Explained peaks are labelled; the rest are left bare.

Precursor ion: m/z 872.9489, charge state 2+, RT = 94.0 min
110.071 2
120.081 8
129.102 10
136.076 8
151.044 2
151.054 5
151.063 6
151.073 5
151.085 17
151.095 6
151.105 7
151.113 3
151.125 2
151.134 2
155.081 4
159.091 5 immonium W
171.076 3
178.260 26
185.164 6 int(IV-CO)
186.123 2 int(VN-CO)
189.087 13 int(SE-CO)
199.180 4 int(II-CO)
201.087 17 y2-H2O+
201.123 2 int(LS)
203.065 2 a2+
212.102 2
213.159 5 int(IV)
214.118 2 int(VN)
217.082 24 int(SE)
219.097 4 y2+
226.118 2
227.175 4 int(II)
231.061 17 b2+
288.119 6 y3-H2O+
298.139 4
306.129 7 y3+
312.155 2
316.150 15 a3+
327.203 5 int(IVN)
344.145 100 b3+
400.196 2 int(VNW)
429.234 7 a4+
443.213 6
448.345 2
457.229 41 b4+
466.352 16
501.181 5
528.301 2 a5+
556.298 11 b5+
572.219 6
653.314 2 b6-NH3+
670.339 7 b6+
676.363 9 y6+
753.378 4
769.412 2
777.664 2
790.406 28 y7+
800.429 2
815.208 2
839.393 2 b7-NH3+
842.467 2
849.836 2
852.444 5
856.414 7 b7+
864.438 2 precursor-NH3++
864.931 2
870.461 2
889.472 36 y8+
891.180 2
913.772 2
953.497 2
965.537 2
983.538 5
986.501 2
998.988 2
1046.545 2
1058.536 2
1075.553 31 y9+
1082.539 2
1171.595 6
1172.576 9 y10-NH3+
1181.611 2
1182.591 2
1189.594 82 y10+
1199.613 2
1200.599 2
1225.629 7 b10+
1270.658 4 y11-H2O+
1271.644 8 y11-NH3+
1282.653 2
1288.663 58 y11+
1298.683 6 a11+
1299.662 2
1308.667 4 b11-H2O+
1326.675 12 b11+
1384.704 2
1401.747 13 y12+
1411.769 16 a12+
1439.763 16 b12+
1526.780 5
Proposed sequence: DDIIVNWVNRTLSEA 0.99
Modified residues: none
Molecular formula: C76H121N21O26
Matched intensity: 74%
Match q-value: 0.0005
Protein: Plastin-3 (PLS3, P13797)
Location: 521-535
Taxon: Homo sapiens
Order taken from the database: E14-A15

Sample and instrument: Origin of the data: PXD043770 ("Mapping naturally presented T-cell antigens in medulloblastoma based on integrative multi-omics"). organism=Homo sapiens. Protease digestion: not performed. Which instrument and fragmentation? Orbitrap Fusion Lumos and HCD.